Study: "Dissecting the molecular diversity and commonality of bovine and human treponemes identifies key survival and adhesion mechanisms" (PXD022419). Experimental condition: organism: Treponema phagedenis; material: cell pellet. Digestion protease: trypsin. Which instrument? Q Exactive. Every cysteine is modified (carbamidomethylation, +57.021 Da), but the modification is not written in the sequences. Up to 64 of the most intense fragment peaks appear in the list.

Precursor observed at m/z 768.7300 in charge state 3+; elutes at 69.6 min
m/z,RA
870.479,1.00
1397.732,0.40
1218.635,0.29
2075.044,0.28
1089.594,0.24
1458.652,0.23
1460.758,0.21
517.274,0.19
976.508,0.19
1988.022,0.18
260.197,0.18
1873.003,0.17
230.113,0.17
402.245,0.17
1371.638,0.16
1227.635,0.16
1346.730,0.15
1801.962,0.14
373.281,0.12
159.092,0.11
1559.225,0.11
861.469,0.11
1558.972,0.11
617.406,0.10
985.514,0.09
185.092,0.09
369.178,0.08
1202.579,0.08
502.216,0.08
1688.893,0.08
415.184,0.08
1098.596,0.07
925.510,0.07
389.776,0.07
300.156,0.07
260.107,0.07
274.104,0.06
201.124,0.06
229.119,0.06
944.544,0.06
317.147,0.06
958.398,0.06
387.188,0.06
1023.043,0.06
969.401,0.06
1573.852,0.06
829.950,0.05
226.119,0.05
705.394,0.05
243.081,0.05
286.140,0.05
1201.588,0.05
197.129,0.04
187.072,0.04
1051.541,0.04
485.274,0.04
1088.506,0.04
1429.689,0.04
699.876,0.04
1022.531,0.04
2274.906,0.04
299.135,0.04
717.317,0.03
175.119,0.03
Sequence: SAASNALDINKELDEDMLIIK picked at isotope +1 - more likely than not or SAASN[+0.9840]ALDINKELDEDMLIIK - less likely
The 1 Da shift has two readings: isotope or deamidation.
Precursor neutral mass: 2303.168 Da (M+1 peak)
Identified fragments for the leading candidate:
1218.64 y10
1089.59 y9
1460.76 y12
976.51 y8
260.20 y2
1873.00 y16
230.11 b3
1346.73 y11
1801.96 y15
373.28 y3
861.47 y7
617.41 y5
985.51 y17-NH3²⁺
502.22 b6
1688.89 y14
300.16 int ALD
317.15 b4
1573.85 y13
1201.59 y10-NH3
485.27 int INKE
299.14 b4-H2O